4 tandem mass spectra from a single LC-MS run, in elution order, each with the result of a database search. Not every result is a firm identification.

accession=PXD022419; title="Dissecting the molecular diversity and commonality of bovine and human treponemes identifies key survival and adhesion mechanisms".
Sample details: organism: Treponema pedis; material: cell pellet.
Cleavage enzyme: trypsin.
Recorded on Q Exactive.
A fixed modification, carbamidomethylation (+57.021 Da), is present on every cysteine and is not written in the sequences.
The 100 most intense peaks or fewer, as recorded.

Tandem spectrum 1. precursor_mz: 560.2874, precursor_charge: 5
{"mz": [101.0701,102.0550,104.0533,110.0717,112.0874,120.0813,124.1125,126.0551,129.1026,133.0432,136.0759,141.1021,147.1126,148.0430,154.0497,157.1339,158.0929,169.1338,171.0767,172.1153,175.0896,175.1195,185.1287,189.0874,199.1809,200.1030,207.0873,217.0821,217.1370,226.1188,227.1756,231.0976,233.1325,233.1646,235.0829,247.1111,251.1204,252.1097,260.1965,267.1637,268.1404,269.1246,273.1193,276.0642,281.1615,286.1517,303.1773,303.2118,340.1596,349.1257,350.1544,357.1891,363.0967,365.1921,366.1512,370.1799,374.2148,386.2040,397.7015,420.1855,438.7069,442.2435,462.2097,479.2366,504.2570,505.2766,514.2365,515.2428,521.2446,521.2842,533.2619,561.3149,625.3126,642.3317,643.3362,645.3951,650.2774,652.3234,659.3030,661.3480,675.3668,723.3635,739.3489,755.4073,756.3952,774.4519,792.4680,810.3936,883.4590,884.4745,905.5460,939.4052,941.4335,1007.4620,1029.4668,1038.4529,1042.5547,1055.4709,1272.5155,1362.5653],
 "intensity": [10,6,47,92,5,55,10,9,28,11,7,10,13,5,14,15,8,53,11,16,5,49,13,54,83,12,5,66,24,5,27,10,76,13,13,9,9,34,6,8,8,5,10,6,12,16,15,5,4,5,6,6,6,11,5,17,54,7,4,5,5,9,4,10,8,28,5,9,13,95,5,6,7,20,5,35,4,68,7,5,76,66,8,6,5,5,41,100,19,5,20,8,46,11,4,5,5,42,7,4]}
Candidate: LILADGGKPENM(+15.99)IICDSAGALHSDRK
How sure: very likely, 90%
Monoisotopic mass: 2796.3898 Da | Protein: Malate dehydrogenase (TPE_1890, S6A8T0)
Ion assignments: immonium E (102.0550), immonium M (104.0533), immonium H (110.0717), immonium R-NH3 (112.0874), y(1)-H2O (129.1026), immonium C(cam) (133.0432), y(1) (147.1126), a(2) (199.1809), int. AGA (200.1030), b(2) (227.1756), y(2) (303.2118), int. CDS (363.0967), y(8)^2 (442.2435), y(4) (505.2766), y(10)^2 (521.2842), y(5)-NH3 (625.3126), y(5) (642.3317), y(5)+i (643.3362), y(6) (755.4073), y(8) (883.4590)
Another precursor seems to contribute: M(+15.99)IINHNMSAMFAQR, 3+, precursor 560.60. Ions: y(1) (175.1195), y(2) (303.1773), y(3) (374.2148), y(5) (652.3234), y(6) (723.3635), y(7) (810.3936), y(8) (941.4335), y(9) (1055.4709)

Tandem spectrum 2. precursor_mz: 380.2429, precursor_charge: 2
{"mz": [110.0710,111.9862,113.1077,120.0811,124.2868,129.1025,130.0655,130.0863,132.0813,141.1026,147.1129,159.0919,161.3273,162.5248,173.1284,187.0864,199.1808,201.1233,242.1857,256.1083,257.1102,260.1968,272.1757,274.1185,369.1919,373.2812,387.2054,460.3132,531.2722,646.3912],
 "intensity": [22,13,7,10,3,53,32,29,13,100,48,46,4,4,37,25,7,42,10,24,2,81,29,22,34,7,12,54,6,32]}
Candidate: KNGSIIK
How sure: likely, 80%
Other contenders: TVANLLK isolated at M+1 [long shot, 5%]; anything else [long shot, 15%]
More than one peptide fits the precursor and some of the fragments.
Ion assignments for the leading candidate: y(1)-H2O (129.1025), y(1)-NH3 (130.0863), y(1) (147.1129), y(2)-H2O (242.1857), y(2) (260.1968), b(4)-H2O (369.1919), y(3) (373.2812), y(4) (460.3132)

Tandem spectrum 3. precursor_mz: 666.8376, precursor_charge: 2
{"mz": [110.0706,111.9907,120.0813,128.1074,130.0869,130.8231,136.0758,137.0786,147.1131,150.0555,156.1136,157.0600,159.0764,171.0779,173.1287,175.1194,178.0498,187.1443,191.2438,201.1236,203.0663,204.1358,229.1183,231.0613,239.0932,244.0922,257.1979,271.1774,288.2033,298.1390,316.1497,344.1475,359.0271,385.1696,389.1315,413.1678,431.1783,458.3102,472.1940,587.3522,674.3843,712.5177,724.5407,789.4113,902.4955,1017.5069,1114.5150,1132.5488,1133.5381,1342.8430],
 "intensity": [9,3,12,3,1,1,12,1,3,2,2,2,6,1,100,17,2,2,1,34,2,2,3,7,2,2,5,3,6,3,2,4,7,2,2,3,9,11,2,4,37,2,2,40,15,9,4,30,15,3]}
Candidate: SLDDLDSEGIIR
How sure: near certain, 99%
Monoisotopic mass: 1331.6569 Da | Protein: DNA-directed RNA polymerase subunit beta (rpoB, S6A7Z5)
Ion assignments: a(2) (173.1287), y(1) (175.1194), b(2) (201.1236), int. DS (203.0663), int. LD (229.1183), int. DD (231.0613), y(2)-NH3 (271.1774), y(2) (288.2033), b(3)-H2O (298.1390), b(3) (316.1497), int. LDD (344.1475), int. DSEG (389.1315), b(4)-H2O (413.1678), b(4) (431.1783), y(4) (458.3102), y(5) (587.3522), y(6) (674.3843), y(7) (789.4113), y(8) (902.4955), y(10) (1132.5488)

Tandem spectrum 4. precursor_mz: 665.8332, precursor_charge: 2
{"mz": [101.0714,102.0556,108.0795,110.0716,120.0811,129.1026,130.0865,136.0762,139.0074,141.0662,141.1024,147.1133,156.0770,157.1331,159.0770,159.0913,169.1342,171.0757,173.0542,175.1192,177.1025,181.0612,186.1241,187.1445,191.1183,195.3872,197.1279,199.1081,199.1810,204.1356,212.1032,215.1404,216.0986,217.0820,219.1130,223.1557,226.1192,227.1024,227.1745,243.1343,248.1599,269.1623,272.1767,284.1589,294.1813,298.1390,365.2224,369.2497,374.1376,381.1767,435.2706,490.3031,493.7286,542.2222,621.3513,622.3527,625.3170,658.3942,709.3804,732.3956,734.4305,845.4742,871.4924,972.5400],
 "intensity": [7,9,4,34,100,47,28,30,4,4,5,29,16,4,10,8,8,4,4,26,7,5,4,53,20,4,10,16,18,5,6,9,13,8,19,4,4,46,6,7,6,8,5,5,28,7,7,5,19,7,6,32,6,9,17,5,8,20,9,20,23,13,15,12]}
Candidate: DENTHLWLFR
How sure: near certain, 99%
Monoisotopic mass: 1329.6466 Da
Ion assignments: immonium E (102.0556), immonium H (110.0716), immonium F (120.0811), immonium W (159.0913), y(1) (175.1192), a(2) (217.0820), y(3) (435.2706), y(4) (621.3513), y(4)+i (622.3527), y(5) (734.4305), y(6) (871.4924), y(7) (972.5400)